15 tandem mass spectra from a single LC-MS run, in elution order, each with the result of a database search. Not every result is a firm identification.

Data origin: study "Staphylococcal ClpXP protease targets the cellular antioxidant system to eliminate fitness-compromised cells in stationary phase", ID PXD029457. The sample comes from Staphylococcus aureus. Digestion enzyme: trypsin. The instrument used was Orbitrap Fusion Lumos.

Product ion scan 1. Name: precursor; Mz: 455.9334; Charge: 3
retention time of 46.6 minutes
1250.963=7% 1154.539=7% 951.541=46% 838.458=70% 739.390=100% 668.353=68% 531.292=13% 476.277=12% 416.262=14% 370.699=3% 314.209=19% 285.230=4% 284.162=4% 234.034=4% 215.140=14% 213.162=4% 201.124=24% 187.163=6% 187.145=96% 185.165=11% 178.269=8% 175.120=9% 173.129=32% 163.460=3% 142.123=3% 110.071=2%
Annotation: y1+ = 175.120, y3+ = 416.262, y4+ = 531.292, y5+ = 668.353, y6+ = 739.390, y7+ = 838.458, y8+ = 951.541, y8++ = 476.277, b2+ = 215.140, b3-H2O+ = 284.162, a2+ = 187.145, internal-LS-CO = 173.129, internal-LV-CO = 185.165, internal-LS = 201.124, internal-LV = 213.162, internal-LSI = 314.209, immonium H = 110.071
Assignment: TLSILVAHDLQR
Conf.: 99%
Next best: none in contention
Elemental formula: C60H104N18O18 | Explained intensity: 92% | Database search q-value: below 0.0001 | Precursor neutral mass: 1364.778 Da | Residues whose order the peaks leave open: T1-L2, S3-I4, L10-Q11

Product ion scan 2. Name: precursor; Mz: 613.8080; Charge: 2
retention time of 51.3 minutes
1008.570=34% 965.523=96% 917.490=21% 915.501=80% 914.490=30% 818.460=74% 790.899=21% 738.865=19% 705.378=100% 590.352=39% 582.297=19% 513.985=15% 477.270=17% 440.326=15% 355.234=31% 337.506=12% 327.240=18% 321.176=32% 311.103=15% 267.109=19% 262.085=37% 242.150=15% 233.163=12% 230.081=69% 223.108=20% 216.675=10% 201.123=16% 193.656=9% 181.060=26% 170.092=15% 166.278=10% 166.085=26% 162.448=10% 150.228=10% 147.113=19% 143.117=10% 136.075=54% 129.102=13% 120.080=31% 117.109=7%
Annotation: y1+ = 147.113, y3+ = 321.176, y5+ = 477.270, y6+ = 590.352, y7+ = 705.378, y8+ = 818.460, y9+ = 965.523, b2+ = 262.085, y1-H2O+ = 129.102, immonium F = 120.080
Assignment: NM[+15.9949]FIDIGVSSK
Conf.: 99%
Next best: none in contention
Elemental formula: C53H87N13O18S | Explained intensity: 41% | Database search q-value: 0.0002 | Precursor neutral mass: 1225.601 Da | Residues whose order the peaks leave open: N1-M2, G7-V8

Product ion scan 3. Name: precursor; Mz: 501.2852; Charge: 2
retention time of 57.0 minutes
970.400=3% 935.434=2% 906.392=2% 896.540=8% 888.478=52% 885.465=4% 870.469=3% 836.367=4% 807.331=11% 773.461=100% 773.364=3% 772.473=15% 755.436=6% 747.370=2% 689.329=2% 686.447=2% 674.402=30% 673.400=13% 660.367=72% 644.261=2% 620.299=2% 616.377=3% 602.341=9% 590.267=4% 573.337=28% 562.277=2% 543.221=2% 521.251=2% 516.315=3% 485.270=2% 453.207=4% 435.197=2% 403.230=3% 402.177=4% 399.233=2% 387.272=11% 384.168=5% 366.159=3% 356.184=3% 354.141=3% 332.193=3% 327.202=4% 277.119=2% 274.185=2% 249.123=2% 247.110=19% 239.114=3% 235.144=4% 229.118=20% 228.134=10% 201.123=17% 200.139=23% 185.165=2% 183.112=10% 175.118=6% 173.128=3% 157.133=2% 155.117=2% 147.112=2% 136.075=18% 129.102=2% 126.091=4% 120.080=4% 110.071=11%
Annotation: y1+ = 175.118, y2+ = 274.185, y3+ = 387.272, y5+ = 573.337, y6+ = 660.367, y7+ = 773.461, y8+ = 888.478, b2+ = 229.118, y4-NH3+ = 485.270, y7-H2O+ = 755.436, y8-H2O+ = 870.469, a2+ = 201.123
Assignment: LDLSADIVR
Conf.: 99%
Next best: none in contention
Elemental formula: C43H76N12O15 | Explained intensity: 53% | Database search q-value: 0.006 | Precursor neutral mass: 1000.556 Da | Residues whose order the peaks leave open: A5-D6
Another precursor seems to contribute: NLVGILTNR (2+), giving b2+ = 228.134, b3+ = 327.202, y5+ = 616.377, y6+ = 673.400, y7+ = 772.473

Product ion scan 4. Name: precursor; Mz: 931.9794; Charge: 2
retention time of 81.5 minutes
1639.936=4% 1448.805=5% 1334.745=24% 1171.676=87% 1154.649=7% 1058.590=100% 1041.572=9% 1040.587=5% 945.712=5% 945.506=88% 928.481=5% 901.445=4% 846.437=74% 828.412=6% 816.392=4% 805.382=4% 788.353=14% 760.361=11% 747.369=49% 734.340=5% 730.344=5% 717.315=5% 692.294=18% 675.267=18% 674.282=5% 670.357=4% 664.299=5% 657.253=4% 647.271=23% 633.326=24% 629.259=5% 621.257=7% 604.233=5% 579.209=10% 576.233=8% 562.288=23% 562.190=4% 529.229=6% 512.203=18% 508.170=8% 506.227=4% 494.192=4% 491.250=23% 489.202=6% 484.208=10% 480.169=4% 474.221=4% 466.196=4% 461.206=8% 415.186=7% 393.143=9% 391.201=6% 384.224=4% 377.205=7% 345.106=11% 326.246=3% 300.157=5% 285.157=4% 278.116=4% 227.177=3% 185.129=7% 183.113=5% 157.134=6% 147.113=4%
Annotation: y1+ = 147.113, y3+ = 377.205, y4+ = 491.250, y5+ = 562.288, y6+ = 633.326, y7+ = 747.369, y8+ = 846.437, y9+ = 945.506, y10+ = 1058.590, y11+ = 1171.676, y12+ = 1334.745, b2+ = 185.129, b3+ = 300.157, b4+ = 415.186, b5+ = 529.229, b6+ = 692.294, b7+ = 805.382, y4-NH3+ = 474.221, y7-NH3+ = 730.344, y9-NH3+ = 928.481, y10-H2O+ = 1040.587, y10-NH3+ = 1041.572, y11-NH3+ = 1154.649, b5-NH3+ = 512.203, b6-H2O+ = 674.282, b6-NH3+ = 675.267, b7-NH3+ = 788.353, b8-NH3+ = 901.445, a2+ = 157.134, a6+ = 664.299, internal-LL = 227.177, internal-NY = 278.116, internal-VNA = 285.157, internal-LLV = 326.246, internal-DDN = 345.106, internal-VVNA = 384.224, internal-NYL = 391.201, internal-DNY = 393.143, internal-DNYL = 506.227, internal-DDNY = 508.170
Assignment: LADDNYLLVVNAANTEK
Conf.: 99%
Next best: none in contention
Elemental formula: C81H131N21O29 | Explained intensity: 82% | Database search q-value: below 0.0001 | Source protein: Aminomethyltransferase (gcvT, P64224) | Precursor neutral mass: 1861.944 Da | Residues whose order the peaks leave open: L1-A2, T15-E16

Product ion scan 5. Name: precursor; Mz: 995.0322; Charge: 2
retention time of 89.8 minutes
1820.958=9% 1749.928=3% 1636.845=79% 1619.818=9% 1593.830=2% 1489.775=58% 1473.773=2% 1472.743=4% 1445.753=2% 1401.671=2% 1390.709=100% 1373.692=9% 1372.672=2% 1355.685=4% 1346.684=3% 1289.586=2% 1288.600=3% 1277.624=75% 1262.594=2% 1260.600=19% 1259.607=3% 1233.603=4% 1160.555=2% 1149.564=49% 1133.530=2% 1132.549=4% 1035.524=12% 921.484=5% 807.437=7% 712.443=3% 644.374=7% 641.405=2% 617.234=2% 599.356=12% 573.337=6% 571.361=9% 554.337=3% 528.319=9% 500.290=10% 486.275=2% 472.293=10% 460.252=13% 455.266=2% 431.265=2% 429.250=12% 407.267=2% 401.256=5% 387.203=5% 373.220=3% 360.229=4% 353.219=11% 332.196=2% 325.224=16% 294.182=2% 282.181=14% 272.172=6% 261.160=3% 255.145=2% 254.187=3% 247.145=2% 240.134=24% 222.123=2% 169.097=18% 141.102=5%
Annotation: y2+ = 272.172, y3+ = 373.220, y4+ = 460.252, y5+ = 573.337, y6+ = 644.374, y7+ = 807.437, y8+ = 921.484, y9+ = 1035.524, y10+ = 1149.564, y11+ = 1277.624, y12+ = 1390.709, y13+ = 1489.775, y14+ = 1636.845, y15+ = 1749.928, y16+ = 1820.958, b2+ = 169.097, b3+ = 240.134, b4+ = 353.219, b5+ = 500.290, b6+ = 599.356, b7+ = 712.443, y2-NH3+ = 255.145, y10-NH3+ = 1132.549, y11-H2O+ = 1259.607, y11-NH3+ = 1260.600, y12-NH3+ = 1373.692, y13-NH3+ = 1472.743, y14-NH3+ = 1619.818, b3-H2O+ = 222.123, a2+ = 141.102, a4+ = 325.224, a5+ = 472.293, a6+ = 571.361, internal-FV = 247.145, internal-IF = 261.160, internal-PAI = 282.181, internal-AIF = 332.196, internal-IFV = 360.229, internal-PAIF = 429.250, internal-AIFV = 431.265, internal-PAIFV = 528.319, internal-PAIFVI = 641.405
Assignment: APAIFVIQNNNYAISTPR
Conf.: 99%
Next best: none in contention
Elemental formula: C90H141N25O26 | Explained intensity: 92% | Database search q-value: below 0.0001 | Source protein: Pyruvate dehydrogenase E1 component subunit alpha (pdhA, P60089) | Precursor neutral mass: 1988.050 Da | Residues whose order the peaks leave open: A1-P2, P17-R18

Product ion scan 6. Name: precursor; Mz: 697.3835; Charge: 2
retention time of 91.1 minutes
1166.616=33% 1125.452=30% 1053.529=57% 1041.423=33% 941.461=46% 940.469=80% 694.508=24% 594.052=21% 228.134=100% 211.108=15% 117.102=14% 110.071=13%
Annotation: y9+ = 1053.529, y10+ = 1166.616, b2+ = 228.134, b2-NH3+ = 211.108
Assignment: LNIMFPM[+15.9949]VATIK
Conf.: 45%
Next best: LNIM[+15.9949]FPMVATIK (15%)
The peaks do not settle the modification site.
Precursor neutral mass: 1392.752 Da

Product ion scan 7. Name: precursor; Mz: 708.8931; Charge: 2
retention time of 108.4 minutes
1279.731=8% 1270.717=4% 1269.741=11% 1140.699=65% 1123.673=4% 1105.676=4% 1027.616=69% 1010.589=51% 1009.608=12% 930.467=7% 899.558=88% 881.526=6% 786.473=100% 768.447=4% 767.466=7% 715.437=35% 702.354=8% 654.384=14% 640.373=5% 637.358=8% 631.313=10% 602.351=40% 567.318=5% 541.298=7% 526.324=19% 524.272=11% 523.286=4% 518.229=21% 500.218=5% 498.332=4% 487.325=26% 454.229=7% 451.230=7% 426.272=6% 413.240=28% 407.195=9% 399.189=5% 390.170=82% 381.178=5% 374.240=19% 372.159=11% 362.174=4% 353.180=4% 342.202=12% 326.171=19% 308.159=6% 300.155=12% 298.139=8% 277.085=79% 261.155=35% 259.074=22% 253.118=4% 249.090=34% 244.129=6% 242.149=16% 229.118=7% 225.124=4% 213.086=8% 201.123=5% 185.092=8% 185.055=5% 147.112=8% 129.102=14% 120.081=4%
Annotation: y1+ = 147.112, y2+ = 261.155, y3+ = 374.240, y4+ = 487.325, y5+ = 602.351, y6+ = 715.437, y7+ = 786.473, y8+ = 899.558, y9+ = 1027.616, y10+ = 1140.699, y11+ = 1269.741, b2+ = 277.085, b3+ = 390.170, b4+ = 518.229, b5+ = 631.313, b6+ = 702.354, b8+ = 930.467, y1-H2O+ = 129.102, y2-NH3+ = 244.129, y9-H2O+ = 1009.608, y9-NH3+ = 1010.589, y10-NH3+ = 1123.673, b2-CH4SO+ = 213.086, b2-H2O+ = 259.074, b3-CH4SO+ = 326.171, b3-H2O+ = 372.159, b4-CH4SO+ = 454.229, b4-H2O+ = 500.218, b5-CH4SO+ = 567.318, a2+ = 249.090, a3+ = 362.174, internal-ID-CO = 201.123, internal-ID = 229.118, internal-LQ = 242.149, internal-AID = 300.155, internal-IDL = 342.202, internal-LAID = 413.240, internal-LQLA = 426.272
Assignment: M[+15.9949]ELQLAIDLLNK
Conf.: 99%
Next best: none in contention
Elemental formula: C62H109N15O20S | Explained intensity: 85% | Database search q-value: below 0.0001 | Source protein: 3-hexulose-6-phosphate synthase (SAV0570, Q99W39) | Precursor neutral mass: 1415.772 Da | Residues whose order the peaks leave open: none

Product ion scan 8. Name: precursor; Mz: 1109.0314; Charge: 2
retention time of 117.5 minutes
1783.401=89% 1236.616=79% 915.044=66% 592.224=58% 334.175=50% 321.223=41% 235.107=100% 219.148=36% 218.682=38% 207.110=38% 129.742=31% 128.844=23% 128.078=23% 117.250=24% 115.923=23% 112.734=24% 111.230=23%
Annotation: y11+ = 1236.616, b2+ = 235.107, b3+ = 334.175, a2+ = 207.110
Assignment: SFVFGPC[+57.0215]SVESFEQVEAVAK
Conf.: 60%
Next best: none in contention
Precursor neutral mass: 2216.048 Da

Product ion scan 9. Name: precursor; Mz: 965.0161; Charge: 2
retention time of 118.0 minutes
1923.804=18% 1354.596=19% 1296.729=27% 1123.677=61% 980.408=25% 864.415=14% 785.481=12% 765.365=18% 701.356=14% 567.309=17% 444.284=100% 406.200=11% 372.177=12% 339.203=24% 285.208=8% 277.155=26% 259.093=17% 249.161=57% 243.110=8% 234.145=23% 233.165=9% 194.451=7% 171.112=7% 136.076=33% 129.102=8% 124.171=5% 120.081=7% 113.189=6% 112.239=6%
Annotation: y2+ = 234.145, y4+ = 444.284, y7+ = 785.481, y10+ = 1123.677, b2+ = 277.155, b3+ = 406.200, y1-H2O+ = 129.102, a2+ = 249.161, internal-EE = 259.093, internal-PLQ = 339.203, internal-IEE = 372.177, immonium Y = 136.076
Assignment: YIEEVGDPLQIDIPISK
Conf.: 90%
Next best: none in contention
Elemental formula: C88H141N19O29 | Explained intensity: 64% | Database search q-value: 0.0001 | Source protein: Phosphoglucomutase (pgcA, Q99RE2) | Precursor neutral mass: 1928.018 Da | Residues whose order the peaks leave open: Y1-I2, E4-D7, P8-Q10, I11-I13, P14-I15, S16-K17

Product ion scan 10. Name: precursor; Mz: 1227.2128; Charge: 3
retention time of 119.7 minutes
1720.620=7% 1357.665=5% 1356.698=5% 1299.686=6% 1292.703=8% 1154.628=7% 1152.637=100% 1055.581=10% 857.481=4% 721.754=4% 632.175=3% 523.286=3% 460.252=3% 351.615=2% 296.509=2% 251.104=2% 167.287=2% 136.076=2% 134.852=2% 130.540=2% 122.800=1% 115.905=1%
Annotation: y4+ = 460.252, y9+ = 857.481, y11+ = 1055.581, y12+ = 1152.637, y13+ = 1299.686, y14+ = 1356.698, b13++ = 721.754, y14-CH4SO+ = 1292.703, internal-PPTGGL = 523.286, immonium Y = 136.076
Assignment: AQGNDEAHEMDEDYIEALEYGM[+15.9949]PPTGGLGIGIDR
Conf.: 55%
Next best: none in contention
Precursor neutral mass: 3678.617 Da

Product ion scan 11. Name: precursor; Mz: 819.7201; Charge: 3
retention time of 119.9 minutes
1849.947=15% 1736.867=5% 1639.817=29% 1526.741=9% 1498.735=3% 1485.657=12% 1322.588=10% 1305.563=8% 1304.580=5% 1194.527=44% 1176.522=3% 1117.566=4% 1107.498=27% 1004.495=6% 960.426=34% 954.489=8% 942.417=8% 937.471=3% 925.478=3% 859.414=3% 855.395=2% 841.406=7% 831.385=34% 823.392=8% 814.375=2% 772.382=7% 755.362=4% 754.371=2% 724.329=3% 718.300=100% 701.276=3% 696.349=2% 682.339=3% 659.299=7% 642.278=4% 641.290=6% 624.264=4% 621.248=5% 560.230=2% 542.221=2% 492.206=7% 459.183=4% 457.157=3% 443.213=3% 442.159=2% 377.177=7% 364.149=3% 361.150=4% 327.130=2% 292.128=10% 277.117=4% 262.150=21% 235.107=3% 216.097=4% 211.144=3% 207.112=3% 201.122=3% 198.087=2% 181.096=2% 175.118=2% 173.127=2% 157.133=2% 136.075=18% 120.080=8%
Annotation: y1+ = 175.118, y2+ = 262.150, y3+ = 377.177, y4+ = 492.206, y5+ = 621.248, y6+ = 718.300, y7+ = 831.385, y8+ = 960.426, y9+ = 1107.498, y10+ = 1194.527, y11+ = 1322.588, y12+ = 1485.657, b2+ = 216.097, b4+ = 459.183, b5+ = 560.230, b6+ = 659.299, b7+ = 772.382, b8+ = 859.414, y6-NH3+ = 701.276, y8-H2O+ = 942.417, y10-H2O+ = 1176.522, y11-H2O+ = 1304.580, y11-NH3+ = 1305.563, b2-H2O+ = 198.087, b3-NH3+ = 327.130, b4-NH3+ = 442.159, b5-H2O+ = 542.221, b6-H2O+ = 641.290, b6-NH3+ = 642.278, b7-H2O+ = 754.371, b7-NH3+ = 755.362, b8-H2O+ = 841.406, b9-H2O+ = 954.489, b10-H2O+ = 1117.566, internal-TV-CO = 173.127, internal-TV = 201.122, internal-SF-CO = 207.112, internal-LP = 211.144, internal-SF = 235.107, internal-FE = 277.117, internal-YQ = 292.128, internal-SFE = 364.149, internal-PEDD = 457.157, immonium F = 120.080, immonium Y = 136.075
Assignment: TNQDTVLSIYQSFELPEDDSR
Conf.: 99%
Next best: none in contention
Elemental formula: C105H161N27O41 | Explained intensity: 81% | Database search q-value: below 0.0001 | Precursor neutral mass: 2456.138 Da | Residues whose order the peaks leave open: T1-N2, Q3-D4
Another precursor seems to contribute: IIELTNHYGAHNYLPLPIVISEAEGVWVK (4+), giving b13+ = 1526.741, b14+ = 1639.817, b15+ = 1736.867, b16+ = 1849.947

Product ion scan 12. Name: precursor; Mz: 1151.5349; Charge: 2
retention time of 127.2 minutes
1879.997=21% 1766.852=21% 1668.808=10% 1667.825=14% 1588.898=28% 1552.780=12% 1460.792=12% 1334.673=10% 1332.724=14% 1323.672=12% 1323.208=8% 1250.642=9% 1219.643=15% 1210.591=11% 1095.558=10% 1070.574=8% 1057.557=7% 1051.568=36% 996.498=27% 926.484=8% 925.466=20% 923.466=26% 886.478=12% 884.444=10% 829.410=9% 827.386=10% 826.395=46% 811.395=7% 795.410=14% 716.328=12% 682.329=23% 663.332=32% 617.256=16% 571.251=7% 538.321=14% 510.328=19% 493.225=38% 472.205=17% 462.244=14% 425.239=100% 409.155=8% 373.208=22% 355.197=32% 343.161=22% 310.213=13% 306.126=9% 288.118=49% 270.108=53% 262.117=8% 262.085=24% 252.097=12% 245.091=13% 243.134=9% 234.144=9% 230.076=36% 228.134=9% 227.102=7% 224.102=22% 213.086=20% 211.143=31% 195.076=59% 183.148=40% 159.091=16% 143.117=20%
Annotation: y2+ = 234.144, y5+ = 493.225, y7+ = 663.332, y8+ = 826.395, y9+ = 925.466, y10+ = 996.498, y11+ = 1095.558, y12+ = 1210.591, y13+ = 1323.672, b2+ = 230.076, b3+ = 343.161, b4+ = 472.205
Assignment: DNLEMFNDLDVAVYGISGDSK
Conf.: 99%
Next best: none in contention
Elemental formula: C99H152N24O37S | Explained intensity: 22% | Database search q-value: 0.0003 | Precursor neutral mass: 2301.055 Da | Residues whose order the peaks leave open: D1-N2, M5-D8, G15-I16, S17-D19, S20-K21

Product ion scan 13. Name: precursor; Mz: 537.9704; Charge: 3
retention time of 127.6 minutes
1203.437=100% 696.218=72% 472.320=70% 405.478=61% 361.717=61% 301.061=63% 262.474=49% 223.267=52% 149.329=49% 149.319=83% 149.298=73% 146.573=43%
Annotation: y4+ = 472.320
Assignment: IELDEIENAILAIR
Conf.: 60%
Next best: none in contention
Precursor neutral mass: 1610.889 Da

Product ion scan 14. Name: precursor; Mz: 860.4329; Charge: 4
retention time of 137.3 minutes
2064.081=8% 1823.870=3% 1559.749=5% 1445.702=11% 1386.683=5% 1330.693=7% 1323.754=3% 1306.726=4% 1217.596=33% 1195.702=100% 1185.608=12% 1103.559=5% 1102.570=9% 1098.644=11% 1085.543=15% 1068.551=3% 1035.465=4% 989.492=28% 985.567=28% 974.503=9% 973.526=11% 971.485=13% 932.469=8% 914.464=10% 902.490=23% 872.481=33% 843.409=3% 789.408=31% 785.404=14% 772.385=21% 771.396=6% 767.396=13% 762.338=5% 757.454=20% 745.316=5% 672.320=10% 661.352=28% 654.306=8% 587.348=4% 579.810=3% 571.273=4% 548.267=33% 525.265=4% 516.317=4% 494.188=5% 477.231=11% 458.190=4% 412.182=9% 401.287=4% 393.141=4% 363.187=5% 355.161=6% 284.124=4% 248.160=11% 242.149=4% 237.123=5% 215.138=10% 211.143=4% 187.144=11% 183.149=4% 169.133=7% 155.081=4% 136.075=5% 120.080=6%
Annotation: y2+ = 248.160, y3+ = 363.187, y4+ = 477.231, y5+ = 548.267, y6+ = 661.352, y9+ = 974.503, y10+ = 1103.559, y13+ = 1445.702, y14+ = 1559.749, y16+ = 1823.870, b2+ = 215.138, b6+ = 672.320, b7+ = 785.404, b8+ = 932.469, b9+ = 989.492, b11+ = 1185.608, y7-H2O+ = 772.385, y10-H2O+ = 1085.543, b5-H2O+ = 525.265, b6-H2O+ = 654.306, b7-H2O+ = 767.396, b8-H2O+ = 914.464, b9-H2O+ = 971.485, a2+ = 187.144, internal-GP = 155.081, internal-AQEE = 458.190, immonium F = 120.080, immonium Y = 136.075
Assignment: TIAQEEIFGPVMSVITYNNLDEAIEIANDTK
Conf.: 99%
Next best: none in contention
Elemental formula: C151H240N36O53S | Explained intensity: 43% | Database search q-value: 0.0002 | Source protein: Aldehyde dehydrogenase family protein (aldA_2, A0A9P3DNC1) | Precursor neutral mass: 3437.702 Da | Residues whose order the peaks leave open: T1-I2, A3-E6, P10-V11, M12-I15, T16-Y17, N19-D21, A23-E25, T30-K31

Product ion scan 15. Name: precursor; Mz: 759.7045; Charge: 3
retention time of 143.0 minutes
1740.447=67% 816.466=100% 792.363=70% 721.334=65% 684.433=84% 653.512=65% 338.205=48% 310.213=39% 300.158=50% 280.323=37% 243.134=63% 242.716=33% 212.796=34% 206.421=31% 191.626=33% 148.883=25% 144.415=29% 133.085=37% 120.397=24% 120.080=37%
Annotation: y7+ = 721.334, y8+ = 792.363, b3+ = 338.205, a3+ = 310.213, immonium F = 120.080
Assignment: [-17.0265]-QLLELMEGNVEFVASLGSDDK
Conf.: 60%
Next best: none in contention
Precursor neutral mass: 2276.092 Da